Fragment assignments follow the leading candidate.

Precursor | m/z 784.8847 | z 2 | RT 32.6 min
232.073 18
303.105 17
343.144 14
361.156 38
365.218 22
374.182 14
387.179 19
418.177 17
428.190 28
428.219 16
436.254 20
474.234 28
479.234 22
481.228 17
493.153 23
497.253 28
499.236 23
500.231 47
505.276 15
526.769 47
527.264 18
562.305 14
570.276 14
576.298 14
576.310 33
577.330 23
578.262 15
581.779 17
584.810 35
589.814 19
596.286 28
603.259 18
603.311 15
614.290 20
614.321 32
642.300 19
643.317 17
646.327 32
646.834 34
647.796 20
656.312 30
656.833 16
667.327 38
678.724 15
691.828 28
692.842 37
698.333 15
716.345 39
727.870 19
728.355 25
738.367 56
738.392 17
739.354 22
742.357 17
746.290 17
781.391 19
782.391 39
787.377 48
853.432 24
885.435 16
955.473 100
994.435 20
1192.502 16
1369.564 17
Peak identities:
y(4) 418.177
y(8) 782.391
y(9) +A 853.432
b(3) +LSC(cam) 361.156
b(4) +I 474.234
b(7) +GGQ 716.345
b(8) +A 787.377
b(10) +PA 955.473
b(3)-H2O 343.144
b(6)-H2O 570.276
b(7)-H2O 698.333
int(PAPV) 365.218
int(PVC(cam)AA) 499.236
int(PAPVC(cam)A) 596.286
Best hit: LSC(cam)IGGQAPAPVC(cam)AAP
Confidence: fairly high
Mass error: +3.9 ppm
Cleavages seen: 6 of 15
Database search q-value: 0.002
Protein match: Mucin-5AC (MUC5AC, P98088)
Position in protein: 790-805
Measured neutral mass: 1567.755 Da
Specificity: one end was not made by the enzyme
Order not shown by the fragments: L1-C3, G5-Q7, P9-A10, P11-V12, C13-P16

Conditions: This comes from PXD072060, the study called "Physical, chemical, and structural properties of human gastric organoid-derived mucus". The study covers Homo sapiens and Sus scrofa domesticus. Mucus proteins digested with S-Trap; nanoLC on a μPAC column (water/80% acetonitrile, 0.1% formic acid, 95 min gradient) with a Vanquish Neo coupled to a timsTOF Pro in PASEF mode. Digest: trypsin. The instrument was Bruker Daltonics timsTOF series.